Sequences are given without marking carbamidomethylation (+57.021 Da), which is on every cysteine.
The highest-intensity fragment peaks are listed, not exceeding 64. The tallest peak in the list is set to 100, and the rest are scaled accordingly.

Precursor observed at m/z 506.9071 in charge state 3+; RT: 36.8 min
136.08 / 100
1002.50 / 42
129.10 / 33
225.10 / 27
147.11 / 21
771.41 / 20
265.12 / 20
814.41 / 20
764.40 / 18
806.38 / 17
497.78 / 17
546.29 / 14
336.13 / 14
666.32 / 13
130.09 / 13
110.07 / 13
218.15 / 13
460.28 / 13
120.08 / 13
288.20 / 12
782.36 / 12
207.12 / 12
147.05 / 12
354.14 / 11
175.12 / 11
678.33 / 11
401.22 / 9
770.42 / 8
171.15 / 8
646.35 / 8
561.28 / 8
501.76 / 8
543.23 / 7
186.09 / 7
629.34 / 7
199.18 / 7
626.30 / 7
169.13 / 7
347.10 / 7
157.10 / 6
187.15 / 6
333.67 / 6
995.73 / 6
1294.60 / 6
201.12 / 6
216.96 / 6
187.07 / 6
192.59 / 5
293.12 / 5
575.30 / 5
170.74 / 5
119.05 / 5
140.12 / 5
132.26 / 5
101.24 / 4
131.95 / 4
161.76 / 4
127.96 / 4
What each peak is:
mz,ion
147.11,y1
218.15,y2
460.28,y4
575.30,y5
646.35,y6
806.38,y7
1002.50,y9
501.76,y9^2+
678.33,y12^2+
293.12,b2
129.10,y1-H2O
130.09,y1-NH3
201.12,y2-NH3
561.28,y10-H2O^2+
265.12,a2
187.07,int. AD
225.10,int. SH
336.13,int. ESH-H2O
347.10,int. CAD
354.14,int. ESH
543.23,int. PVCAD
110.07,immonium H
136.08,immonium Y
Peptide call: YESHPVCADLQ(+0.98)AK
Posterior probability: 0.98
Alternative assignments: none
Mods: deamidation on Q11; Elemental formula: C65H99N17O23S; Theoretical neutral mass: 1517.6820 Da; Share of listed intensity explained: 57%; Protein: MICOS complex subunit MIC19 (CHCHD3, Q9NX63); Protein's organism: Homo sapiens; Observed mass: 1517.699 Da; Order not fixed by the main ion series: S3-H4, P5-V6, L10-Q11

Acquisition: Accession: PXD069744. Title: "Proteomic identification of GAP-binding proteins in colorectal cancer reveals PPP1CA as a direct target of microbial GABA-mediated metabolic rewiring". The biological material was derived from Homo sapiens. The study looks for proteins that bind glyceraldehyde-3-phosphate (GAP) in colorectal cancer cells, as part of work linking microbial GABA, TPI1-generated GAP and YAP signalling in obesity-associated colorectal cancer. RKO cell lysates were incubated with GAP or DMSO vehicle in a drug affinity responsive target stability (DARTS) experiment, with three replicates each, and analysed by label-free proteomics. Conditions of this sample: strain: RKO; material: cell lysate; health: colorectal cancer; treatment: glyceraldehyde 3-phosphate. Digestion was done with trypsin. For these measurements the instrument was Orbitrap Fusion Lumos and fragmentation was done by HCD.